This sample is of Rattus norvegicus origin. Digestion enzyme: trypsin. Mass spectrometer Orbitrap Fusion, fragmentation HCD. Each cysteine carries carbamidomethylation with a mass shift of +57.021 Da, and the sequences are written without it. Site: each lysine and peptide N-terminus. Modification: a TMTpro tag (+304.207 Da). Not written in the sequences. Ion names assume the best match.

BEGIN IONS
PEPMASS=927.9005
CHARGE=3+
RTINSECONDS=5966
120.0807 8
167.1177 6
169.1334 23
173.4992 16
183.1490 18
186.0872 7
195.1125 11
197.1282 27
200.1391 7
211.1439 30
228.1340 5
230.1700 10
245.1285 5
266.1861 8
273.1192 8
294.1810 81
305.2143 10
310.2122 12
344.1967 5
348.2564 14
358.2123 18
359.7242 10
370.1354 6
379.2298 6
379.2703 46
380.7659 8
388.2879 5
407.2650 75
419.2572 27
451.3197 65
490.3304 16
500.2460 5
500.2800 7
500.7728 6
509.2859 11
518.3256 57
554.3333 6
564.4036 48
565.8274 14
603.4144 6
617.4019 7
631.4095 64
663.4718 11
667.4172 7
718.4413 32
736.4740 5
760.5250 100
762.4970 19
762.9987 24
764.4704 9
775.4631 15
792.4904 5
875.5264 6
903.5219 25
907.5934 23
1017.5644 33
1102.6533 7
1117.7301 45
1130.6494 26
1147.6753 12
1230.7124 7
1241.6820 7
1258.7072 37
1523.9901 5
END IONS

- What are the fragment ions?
  451.32: y1; 564.40: y2; 663.47: y3; 760.53: y4; 380.77: y4(2+); 907.59: y5; 1117.73: y7; 1523.99: y11; 762.50: y11(2+); 419.26: b1; 518.33: b2; 631.41: b3; 718.44: b4; 775.46: b5; 903.52: b6; 1017.56: b7; 1130.65: b8; 1258.71: b9; 1241.68: b9-NH3; 490.33: a2; 603.41: a3; 875.53: a6; 1102.65: a8; 1230.71: a9; 167.12: internal PP-CO; 169.13: internal PV-CO; 183.15: internal IP-CO; 186.09: internal GQ; 195.11: internal PP; 197.13: internal PV; 200.14: internal NL-CO; 211.14: internal IP; 228.13: internal NL; 245.13: internal FP; 273.12: internal SGQ; 294.18: internal PPV; 310.21: internal PVI; 344.20: internal FPV; 358.21: internal PLF; 407.27: internal PPVI; 554.33: internal PLFPV; 617.40: internal PPVIPL; 667.42: internal PVIPLF; 120.08: imm F; 305.21: intact tag; 763.00: y11(2+) M+1

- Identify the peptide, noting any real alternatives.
  NVLSGQNLQPPVIPLFPVIK - 0.99

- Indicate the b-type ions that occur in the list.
  b1, b2, b3, b4, b5, b6, b7, b8 and b9.

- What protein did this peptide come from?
  Rap guanine nucleotide exchange factor 2 (Rapgef2, F1M386), residues 855 to 874.

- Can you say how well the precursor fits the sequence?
  Theoretical m/z = 927.9011, thus error = -0.6 ppm.